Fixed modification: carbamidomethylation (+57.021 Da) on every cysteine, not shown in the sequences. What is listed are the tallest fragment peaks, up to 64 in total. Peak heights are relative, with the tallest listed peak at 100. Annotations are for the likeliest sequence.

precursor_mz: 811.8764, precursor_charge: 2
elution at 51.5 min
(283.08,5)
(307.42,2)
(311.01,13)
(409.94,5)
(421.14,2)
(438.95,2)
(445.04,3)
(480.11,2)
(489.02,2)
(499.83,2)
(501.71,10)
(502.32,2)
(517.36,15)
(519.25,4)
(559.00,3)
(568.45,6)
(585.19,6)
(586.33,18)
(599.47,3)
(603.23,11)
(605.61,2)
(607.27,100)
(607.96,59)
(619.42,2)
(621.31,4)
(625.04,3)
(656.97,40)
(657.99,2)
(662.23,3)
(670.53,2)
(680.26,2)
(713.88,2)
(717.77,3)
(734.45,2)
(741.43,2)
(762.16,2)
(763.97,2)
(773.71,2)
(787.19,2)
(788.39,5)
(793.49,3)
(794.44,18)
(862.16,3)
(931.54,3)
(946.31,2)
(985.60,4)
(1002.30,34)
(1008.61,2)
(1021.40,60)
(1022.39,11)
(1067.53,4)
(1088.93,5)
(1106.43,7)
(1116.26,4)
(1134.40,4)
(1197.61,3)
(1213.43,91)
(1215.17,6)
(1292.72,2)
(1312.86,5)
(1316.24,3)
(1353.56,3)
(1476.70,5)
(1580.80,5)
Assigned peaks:
517.36	y4
734.45	y6 +GC
1002.30	y9 +PNG
501.71	y9^2+
1213.43	y11 +PN
607.27	y11^2+
656.97	y12^2+ +V
311.01	b2 +YF
409.94	b3 +V
621.31	b5 +PN
946.31	b9
1106.43	b10 +C
1476.70	b13 +PIC
603.23	b5-H2O
283.08	a2
Candidate peptides:
  YFVPNPNGGCPICK, near certain, 99%
Modified residues: only the fixed ones | Chemical formula: C72H107N19O20S2 | Monoisotopic mass: 1621.7381 Da | Precursor mass error: +0.1 ppm | Intensity explained: 53% | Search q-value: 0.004 | Protein match: Spider venom protein (NPIL_275751, A0A8X6U5C5) | Order not fixed by the main ion series: Y1-F2, P4-N5, P6-G8, P11-C13

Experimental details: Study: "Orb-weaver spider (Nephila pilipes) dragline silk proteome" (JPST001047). The origin of the sample is Nephila pilipes. Experimental condition: material: dragline silk. Protein digestion was performed with trypsin. Source instrument: LTQ Orbitrap. Low-resolution MS/MS; allow 0.5 m/z on fragment masses.